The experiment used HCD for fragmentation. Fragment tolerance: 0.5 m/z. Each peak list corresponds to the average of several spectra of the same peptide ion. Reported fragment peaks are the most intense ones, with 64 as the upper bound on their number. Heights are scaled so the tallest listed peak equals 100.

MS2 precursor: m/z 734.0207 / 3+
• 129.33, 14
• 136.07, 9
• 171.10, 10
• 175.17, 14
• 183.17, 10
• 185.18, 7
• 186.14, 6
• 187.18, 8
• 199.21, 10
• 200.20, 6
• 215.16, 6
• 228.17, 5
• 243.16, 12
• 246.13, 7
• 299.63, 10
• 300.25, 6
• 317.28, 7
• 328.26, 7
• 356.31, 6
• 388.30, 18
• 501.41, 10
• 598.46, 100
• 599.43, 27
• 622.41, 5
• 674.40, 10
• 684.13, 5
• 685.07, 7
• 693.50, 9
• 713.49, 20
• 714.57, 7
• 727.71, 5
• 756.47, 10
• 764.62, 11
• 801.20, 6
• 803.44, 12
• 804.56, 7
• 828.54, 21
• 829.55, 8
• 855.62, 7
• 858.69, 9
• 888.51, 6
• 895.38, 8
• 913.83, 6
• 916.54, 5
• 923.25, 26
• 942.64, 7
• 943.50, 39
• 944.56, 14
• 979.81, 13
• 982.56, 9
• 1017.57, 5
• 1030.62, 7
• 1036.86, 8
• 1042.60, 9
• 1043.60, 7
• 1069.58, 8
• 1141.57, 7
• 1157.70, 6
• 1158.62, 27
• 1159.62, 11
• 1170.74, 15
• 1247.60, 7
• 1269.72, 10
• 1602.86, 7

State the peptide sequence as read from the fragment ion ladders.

The uncharged mass of the precursor at m/z 734.0207 (3+) is 2199.040 Da.

y series, read from the C-terminus, beginning at water plus a proton (19.018):
y1 175.17: +156.15 = R
y2 246.13: +70.96 = A
y3 317.28: +71.15 = A
y4 388.30: +71.02 = A
y5 501.41: +113.11 = L/I
y6 598.46: +97.05 = P
y7 713.49: +115.03 = D
y8 828.54: +115.05 = D
y9 943.50: +114.96 = D
y10 1042.60: +99.10 = V
y11 1157.70: +115.10 = D
Remainder from the last y ion to MH+: 1042.35 = unidentified residues

b ladder, starting at 1.007 for a proton, read from the N-terminus:
b ion 243.16: +242.15 = a gap that may be E + L/I, or K/Q + N (this step gives no order)
b ion 356.31: +113.15 = L/I
b ion 756.47: +400.16 = unidentified residues
b ion 855.62: +99.15 = V
b ion 1043.60: +187.98 = a gap that may be G + M, or S + T (this step gives no order)
b ion 1158.62: +115.02 = D
b ion 1602.86: +444.24 = unidentified residues

Together the steps give (242.15 Da)L(400.16 Da)V(187.98 Da)DVDDDPLAAAR, with each open stretch written as its mass. Each L may be isoleucine.

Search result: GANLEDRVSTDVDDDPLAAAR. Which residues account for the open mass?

GAN accounts for the 242.15 gap (calc. 242.102).
EDR accounts for the 400.16 gap (calc. 400.171).
ST accounts for the 187.98 gap (calc. 188.080).
Its calculated mass is 2199.040 Da, and the precursor gives 2199.040.

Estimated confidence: very strong, 99%
Labelled peaks: y1 = 175.17, a3 = 215.16, y2-18 = 228.17, b3 = 243.16, y2 = 246.13, y3 = 317.28, a4 = 328.26, b4 = 356.31, y4 = 388.30, y5 = 501.41, y6 = 598.46, y6 iso1 = 599.43, y7 = 713.49, y7 iso1 = 714.57, b7 = 756.47, y15^2 = 801.20, y8 = 828.54, y8 iso1 = 829.55, b8 = 855.62, y16^2 = 858.69, y17^2 = 923.25, y9 = 943.50, y9 iso1 = 944.56, y18^2 = 979.81, y19^2 = 1036.86, y10 = 1042.60, b10 = 1043.60, b11-17 = 1141.57, y11 = 1157.70, b11 = 1158.62, b11 iso1 = 1159.62, b15 = 1602.86